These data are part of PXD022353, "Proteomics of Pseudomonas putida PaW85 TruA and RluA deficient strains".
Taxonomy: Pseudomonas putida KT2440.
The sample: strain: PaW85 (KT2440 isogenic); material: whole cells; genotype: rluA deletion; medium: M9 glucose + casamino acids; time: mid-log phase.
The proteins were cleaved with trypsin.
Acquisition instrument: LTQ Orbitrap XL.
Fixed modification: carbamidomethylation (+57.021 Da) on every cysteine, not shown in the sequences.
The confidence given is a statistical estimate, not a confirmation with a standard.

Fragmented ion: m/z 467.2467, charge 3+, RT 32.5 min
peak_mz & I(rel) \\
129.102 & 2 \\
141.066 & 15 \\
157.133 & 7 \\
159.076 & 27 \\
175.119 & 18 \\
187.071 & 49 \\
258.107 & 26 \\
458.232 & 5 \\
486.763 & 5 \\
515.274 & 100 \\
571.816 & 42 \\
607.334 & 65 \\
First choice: GEALGGETKPERR
Estimated confidence: fairly confident, 90%
Monoisotopic mass: 1398.7215 Da
Precursor error: -2.3 ppm
Matched intensity: 92%
Bonds covered: 5 of 12
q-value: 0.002
From protein: ATPase (PP_2032, Q88LA3)
Position in protein: 188-200
Precursor neutral mass: 1398.718 Da
Peak annotations: 159.076 (a2) | 175.119 (y1) | 187.071 (b2) | 258.107 (b3) | 486.763 (y8++) | 515.274 (y9++) | 571.816 (y10++) | 607.334 (y11++)